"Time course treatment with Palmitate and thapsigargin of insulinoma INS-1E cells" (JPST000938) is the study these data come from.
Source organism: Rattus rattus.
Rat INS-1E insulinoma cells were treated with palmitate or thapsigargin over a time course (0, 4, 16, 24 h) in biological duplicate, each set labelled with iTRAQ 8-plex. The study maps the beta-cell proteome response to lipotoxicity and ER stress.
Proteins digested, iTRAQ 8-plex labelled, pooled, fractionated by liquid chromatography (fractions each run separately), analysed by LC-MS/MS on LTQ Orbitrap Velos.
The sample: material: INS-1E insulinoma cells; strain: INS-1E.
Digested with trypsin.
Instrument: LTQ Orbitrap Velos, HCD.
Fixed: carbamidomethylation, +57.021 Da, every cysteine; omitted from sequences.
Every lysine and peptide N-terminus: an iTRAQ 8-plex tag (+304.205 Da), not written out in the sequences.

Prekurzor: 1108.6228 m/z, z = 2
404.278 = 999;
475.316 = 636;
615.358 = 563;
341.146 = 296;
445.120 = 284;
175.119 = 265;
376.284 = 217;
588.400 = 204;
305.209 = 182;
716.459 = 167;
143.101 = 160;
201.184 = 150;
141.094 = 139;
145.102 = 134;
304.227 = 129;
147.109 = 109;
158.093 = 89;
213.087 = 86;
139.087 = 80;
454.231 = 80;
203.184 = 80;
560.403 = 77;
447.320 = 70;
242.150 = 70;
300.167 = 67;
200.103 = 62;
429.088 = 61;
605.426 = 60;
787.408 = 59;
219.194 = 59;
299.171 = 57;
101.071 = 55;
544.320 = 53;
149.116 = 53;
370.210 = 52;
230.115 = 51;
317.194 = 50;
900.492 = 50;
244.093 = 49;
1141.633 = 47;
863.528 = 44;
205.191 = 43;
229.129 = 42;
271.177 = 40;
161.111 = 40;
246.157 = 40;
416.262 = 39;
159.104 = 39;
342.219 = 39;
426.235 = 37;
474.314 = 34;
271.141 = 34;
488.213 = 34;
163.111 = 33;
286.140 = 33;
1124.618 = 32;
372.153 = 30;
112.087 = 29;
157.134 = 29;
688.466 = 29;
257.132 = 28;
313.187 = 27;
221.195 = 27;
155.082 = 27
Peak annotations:
  101.071 imm. Q
  112.087 imm. R-NH3
  158.093 y1-NH3
  175.119 y1
  200.103 internal AGA
  213.087 internal PD
  229.129 y2-NH3
  242.150 internal LQ
  244.093 internal DQ
  246.157 y2
  286.140 internal LGD
  299.171 internal AGAV
  300.167 y3-NH3
  305.209 cleaved tag
  313.187 internal ALQ
  317.194 y3
  341.146 internal PDQ
  376.284 a1
  404.278 b1
  416.262 y4
  447.320 a2
  454.231 internal PDQL
  475.316 b2
  488.213 internal QFPD
  544.320 y6
  560.403 a3
  588.400 b3
  615.358 y7
  688.466 a4
  716.459 b4
  787.408 y9
  863.528 b5
  900.492 y10
  1124.618 y12-NH3
  1141.633 y12
Top candidate: VALQFPDQLLGDAGAVAAR
Match probability: 0.99
Next best: nothing close
Modifications: only the fixed ones | Error: +1.9 ppm | Matched intensity: 70% | Neutral mass: 2215.231 Da | Order not shown by the fragments: P6-D7, Q8-L9, G11-D12, G14-A15